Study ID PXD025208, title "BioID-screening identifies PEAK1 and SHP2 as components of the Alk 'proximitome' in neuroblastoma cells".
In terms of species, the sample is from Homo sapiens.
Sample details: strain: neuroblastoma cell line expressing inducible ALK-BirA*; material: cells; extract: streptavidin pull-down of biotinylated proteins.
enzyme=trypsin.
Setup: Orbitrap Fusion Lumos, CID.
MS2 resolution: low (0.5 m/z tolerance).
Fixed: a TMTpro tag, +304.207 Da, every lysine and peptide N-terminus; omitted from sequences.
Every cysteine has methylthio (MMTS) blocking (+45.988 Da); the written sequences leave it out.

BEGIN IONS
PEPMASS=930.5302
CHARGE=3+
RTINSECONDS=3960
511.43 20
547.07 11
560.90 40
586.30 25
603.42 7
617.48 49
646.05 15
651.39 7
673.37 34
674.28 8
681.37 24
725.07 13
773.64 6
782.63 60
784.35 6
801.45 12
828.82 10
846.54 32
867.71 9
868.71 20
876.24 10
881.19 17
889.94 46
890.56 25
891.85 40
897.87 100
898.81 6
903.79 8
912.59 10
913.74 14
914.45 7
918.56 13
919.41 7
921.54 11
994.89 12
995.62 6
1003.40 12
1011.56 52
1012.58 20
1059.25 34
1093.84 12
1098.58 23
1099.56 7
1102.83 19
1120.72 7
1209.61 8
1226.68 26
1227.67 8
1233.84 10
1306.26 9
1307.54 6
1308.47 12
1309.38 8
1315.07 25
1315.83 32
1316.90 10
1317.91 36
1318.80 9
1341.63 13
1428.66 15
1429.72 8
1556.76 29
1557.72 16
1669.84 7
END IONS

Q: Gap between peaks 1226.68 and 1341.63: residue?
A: The match is aspartate (D): gap 114.95, residue mass 115.03.

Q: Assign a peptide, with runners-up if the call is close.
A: KGLNVIGASDQSPLQSPSNLR
Confidence: firm, 99%

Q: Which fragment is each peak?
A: 782.63: b10(2+), 1011.56: y9, 617.48: b6(2+), 889.94: b12(2+), 560.90: b5(2+), 673.37: y6, 1059.25: b15(2+), 846.54: b11(2+), 1556.76: y15, 1226.68: y11, 586.30: y5, 681.37: b8(2+), 1098.58: y10, 511.43: b4(2+), 1012.58: y9+i, 1102.83: b16(2+), 881.19: b12-18(2+), 1557.72: y15+i, 1428.66: y13, 646.05: b7(2+), 1341.63: y12, 725.07: b9(2+), 1093.84: b16-18(2+), 801.45: y7, 1308.47: b20(2+), 1233.84: b6, 1227.67: y11+i, 1209.61: y11-17, 674.28: y6+i, 1429.72: y13+i, 1669.84: y16, 1120.72: b5, 914.45: y8, 1099.56: y10+i, 784.35: y7-17, 773.64: b10-18(2+)

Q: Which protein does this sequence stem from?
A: Pleckstrin homology domain-containing family A member 5 (PLEKHA5, Q9HAU0), residues 922 to 942.

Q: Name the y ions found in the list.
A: y5, y6, y7, y8, y9, y10, y11, y12, y13, y15 and y16.

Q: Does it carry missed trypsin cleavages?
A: Missed sites: 1, after K1.